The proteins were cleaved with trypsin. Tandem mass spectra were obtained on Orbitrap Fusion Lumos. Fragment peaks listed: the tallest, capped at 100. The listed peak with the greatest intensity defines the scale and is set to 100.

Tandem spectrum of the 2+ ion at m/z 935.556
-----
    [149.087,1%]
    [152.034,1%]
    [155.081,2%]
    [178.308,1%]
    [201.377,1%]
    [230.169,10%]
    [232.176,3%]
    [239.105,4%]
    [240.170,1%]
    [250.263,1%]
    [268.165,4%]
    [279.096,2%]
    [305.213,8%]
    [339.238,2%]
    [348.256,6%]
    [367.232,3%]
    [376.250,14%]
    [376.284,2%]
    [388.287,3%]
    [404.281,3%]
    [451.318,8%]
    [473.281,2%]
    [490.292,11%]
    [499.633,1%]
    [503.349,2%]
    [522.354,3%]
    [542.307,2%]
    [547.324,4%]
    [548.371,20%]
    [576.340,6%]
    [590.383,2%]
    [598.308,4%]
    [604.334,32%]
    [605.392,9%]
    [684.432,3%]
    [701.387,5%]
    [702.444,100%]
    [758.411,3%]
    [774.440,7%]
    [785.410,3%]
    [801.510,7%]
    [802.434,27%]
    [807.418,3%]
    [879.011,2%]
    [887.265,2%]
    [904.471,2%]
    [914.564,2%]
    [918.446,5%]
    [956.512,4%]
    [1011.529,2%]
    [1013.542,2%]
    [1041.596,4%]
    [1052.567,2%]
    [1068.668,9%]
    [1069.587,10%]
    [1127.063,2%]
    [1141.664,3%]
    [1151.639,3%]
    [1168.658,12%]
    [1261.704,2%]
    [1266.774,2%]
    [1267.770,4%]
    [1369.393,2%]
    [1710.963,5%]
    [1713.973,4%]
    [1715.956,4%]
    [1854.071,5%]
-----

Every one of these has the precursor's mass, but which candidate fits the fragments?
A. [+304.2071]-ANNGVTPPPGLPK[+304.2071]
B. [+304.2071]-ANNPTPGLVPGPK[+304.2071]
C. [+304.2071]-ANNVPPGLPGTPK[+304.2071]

[+304.2071]-ANNPTPGLVPGPK[+304.2071], option B.

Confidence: near certain
Fragment assignments:
ion	m/z
internal PG	155.081
internal PGL	268.165
intact tag	305.213
a1	348.256
internal PGLV	367.232
b1	376.250
y1	451.318
b2	490.292
y2	548.371
a3	576.340
b3	604.334
y3	605.392
y4-H2O	684.432
b4	701.387
y4	702.444
a5	774.440
b5-NH3	785.410
y5	801.510
b5	802.434
b7	956.512
a8	1041.596
b8-NH3	1052.567
y8	1068.668
b8	1069.587
b9-NH3	1151.639
b9	1168.658
y10	1266.774